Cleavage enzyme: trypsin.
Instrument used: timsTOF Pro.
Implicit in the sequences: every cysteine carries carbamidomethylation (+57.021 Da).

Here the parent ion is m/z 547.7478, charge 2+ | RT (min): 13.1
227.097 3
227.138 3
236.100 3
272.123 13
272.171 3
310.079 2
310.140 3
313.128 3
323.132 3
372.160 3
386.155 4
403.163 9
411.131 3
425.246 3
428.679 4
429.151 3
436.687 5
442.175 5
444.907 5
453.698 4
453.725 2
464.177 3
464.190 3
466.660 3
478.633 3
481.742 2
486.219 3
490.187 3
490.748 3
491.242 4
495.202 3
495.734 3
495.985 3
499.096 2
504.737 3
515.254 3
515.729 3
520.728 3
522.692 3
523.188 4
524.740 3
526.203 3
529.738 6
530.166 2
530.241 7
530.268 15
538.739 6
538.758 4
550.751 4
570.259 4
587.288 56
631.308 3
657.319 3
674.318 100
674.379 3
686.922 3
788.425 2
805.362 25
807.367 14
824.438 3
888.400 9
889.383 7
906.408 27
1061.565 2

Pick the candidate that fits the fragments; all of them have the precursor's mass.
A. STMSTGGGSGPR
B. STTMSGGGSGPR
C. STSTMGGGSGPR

B
Matches (b and y ions) = 4 for A, 6 for B and 4 for C.

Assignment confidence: near certain
Peak assignments: b3-18 (272.123) | y2 (272.171) | b4-18 (403.163) | y6 (530.268) | parent-18^2 (538.739) | y7-17 (570.259) | y7 (587.288) | y8 (674.318) | y9 (805.362) | y10-18 (888.400) | y10-17 (889.383) | y10 (906.408)